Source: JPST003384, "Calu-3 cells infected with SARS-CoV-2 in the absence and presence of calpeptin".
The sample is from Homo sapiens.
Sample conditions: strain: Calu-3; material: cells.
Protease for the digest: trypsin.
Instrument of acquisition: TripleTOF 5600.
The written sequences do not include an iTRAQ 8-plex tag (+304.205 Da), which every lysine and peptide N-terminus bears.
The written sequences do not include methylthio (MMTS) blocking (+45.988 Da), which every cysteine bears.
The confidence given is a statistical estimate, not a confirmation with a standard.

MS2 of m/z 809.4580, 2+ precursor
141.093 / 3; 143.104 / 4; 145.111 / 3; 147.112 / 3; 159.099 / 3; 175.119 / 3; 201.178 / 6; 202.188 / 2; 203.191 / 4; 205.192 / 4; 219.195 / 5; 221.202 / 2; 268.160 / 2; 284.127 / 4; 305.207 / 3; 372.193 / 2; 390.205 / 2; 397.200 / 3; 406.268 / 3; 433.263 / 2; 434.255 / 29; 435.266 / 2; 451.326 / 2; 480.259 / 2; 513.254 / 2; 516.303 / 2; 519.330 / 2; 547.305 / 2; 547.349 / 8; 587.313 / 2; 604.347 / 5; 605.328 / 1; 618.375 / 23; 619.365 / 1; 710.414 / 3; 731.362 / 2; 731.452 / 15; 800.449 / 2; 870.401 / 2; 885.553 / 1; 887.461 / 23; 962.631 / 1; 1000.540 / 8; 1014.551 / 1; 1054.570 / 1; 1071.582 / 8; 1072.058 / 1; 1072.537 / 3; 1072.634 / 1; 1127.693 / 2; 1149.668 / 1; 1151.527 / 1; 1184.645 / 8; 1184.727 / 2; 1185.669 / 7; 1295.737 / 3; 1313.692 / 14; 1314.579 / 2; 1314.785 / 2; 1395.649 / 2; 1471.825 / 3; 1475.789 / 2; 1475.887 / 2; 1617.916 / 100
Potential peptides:
- ELALPGELTQSR - near certain, 99%
Monoisotopic mass: 1616.9040 Da; Precursor error: -1.6 ppm; Intensity explained: 67%; Bond coverage: 7 of 11; Protein: Vacuolar protein sorting-associated protein 26A (VPS26A, O75436); Location: 94-105; Taxon: Homo sapiens; Observed mass: 1616.901 Da; Residues the ladder does not order: P5-E7, L8-T9, Q10-S11
Labelled peaks:
1617.916: precursor
434.255: b1
887.461: y8
618.375: b3
731.452: b4
1184.645: y11
1071.582: y10
547.349: b2
1000.540: y9
604.347: y5
406.268: a1
175.119: y1
800.449: precursor-H2O 2+
372.193: y3-H2O
390.205: y3
587.313: y5-NH3
1054.570: y10-NH3